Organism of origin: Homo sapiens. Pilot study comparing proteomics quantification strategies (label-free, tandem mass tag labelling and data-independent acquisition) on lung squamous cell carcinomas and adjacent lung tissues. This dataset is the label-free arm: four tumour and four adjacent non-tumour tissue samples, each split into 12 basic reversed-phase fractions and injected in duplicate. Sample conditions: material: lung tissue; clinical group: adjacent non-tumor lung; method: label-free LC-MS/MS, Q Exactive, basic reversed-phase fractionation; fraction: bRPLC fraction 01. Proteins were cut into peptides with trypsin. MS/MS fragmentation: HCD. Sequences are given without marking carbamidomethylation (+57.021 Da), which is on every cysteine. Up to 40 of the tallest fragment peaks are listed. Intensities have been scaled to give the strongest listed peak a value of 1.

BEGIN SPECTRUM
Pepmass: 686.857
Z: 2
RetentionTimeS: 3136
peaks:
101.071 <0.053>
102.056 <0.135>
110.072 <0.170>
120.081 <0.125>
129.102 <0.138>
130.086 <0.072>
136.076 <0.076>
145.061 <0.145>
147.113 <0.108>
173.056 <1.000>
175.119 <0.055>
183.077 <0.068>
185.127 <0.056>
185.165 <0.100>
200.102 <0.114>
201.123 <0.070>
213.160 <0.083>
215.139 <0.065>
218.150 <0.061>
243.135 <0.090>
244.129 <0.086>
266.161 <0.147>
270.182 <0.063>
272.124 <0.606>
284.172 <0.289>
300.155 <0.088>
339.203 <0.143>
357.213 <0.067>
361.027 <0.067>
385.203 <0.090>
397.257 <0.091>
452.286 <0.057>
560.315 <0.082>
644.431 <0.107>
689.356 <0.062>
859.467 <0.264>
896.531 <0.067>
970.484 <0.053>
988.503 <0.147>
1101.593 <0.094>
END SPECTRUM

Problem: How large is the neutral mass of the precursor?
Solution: 1371.699 Da, calculated as (m/z − 1.00728) × 2.

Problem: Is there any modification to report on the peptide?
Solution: Reportable modification: yes; carbamylation on the N-terminus.

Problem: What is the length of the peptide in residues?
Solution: It contains 11 residues.

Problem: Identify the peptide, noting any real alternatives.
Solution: [Carbamyl]-EVLEGLEYLHK
Confidence in the match: 99%
Other possibilities: none

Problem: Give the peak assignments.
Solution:
147.11  y1
284.17  y2
397.26  y3
560.32  y4
689.36  y5
859.47  y7
988.50  y8
1101.59  y9
173.06  b1
272.12  b2
385.20  b3
129.10  y1-H2O
130.09  y1-NH3
266.16  y2-H2O
145.06  a1
244.13  a2
357.21  a3
185.17  VL-CO internal
213.16  VL internal
215.14  LE-CO internal
243.14  LE internal
300.16  LEG internal
102.06  Imm-E
110.07  Imm-H
136.08  Imm-Y